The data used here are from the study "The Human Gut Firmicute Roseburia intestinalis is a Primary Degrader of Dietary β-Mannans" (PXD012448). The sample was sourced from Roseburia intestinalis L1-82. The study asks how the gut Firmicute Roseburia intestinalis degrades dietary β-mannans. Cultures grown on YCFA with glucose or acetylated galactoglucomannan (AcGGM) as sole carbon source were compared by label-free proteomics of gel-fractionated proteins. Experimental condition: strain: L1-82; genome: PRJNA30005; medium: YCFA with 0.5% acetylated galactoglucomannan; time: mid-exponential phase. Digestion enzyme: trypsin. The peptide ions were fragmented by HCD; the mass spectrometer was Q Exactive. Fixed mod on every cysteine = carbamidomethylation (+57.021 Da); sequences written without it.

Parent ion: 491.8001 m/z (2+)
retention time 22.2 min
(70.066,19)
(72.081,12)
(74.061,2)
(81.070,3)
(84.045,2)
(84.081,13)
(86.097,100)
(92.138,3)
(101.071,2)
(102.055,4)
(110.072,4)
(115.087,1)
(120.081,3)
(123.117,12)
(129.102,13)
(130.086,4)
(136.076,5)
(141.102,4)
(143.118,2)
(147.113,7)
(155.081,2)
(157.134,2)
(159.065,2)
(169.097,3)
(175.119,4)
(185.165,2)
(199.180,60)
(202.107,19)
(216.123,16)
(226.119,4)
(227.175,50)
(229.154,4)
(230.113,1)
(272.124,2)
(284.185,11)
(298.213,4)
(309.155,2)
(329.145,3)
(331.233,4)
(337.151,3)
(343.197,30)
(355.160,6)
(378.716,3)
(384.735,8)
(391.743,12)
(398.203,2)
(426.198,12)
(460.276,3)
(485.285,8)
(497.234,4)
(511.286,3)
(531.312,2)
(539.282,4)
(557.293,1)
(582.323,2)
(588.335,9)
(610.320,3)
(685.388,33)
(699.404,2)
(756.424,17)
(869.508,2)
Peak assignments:
  147.11 y1 +K
  331.23 y3 +AI
  460.28 y4 +E
  531.31 y5 +A
  588.34 y6 +G
  685.39 y7 +P
  343.20 y7++
  756.42 y8 +A
  378.72 y8++
  869.51 y9 +L
  227.18 b2 +LL
  298.21 b3 +A
  129.10 y1-H2O
  130.09 y1-NH3
  199.18 a2
  141.10 int. AP-CO
  155.08 int. PG
  169.10 int. AP
  226.12 int. APG
  272.12 int. AEA
  329.15 int. GAEA
  355.16 int. PGAE
  426.20 int. PGAEA
  539.28 int. PGAEAI
  70.07 imm. P
  84.05 imm. E-H2O
  84.08 imm. K-NH3
  86.10 imm. L/I
  102.06 imm. E
Candidate: LLAPGAEAIK, probability 0.99
Elemental formula: C45H79N11O13 | Precursor mass error: -0.2 ppm | Explained intensity: 72% | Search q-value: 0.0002 | Organism: Roseburia intestinalis | Observed mass: 981.586 Da | Residues the ladder does not order: A8-I9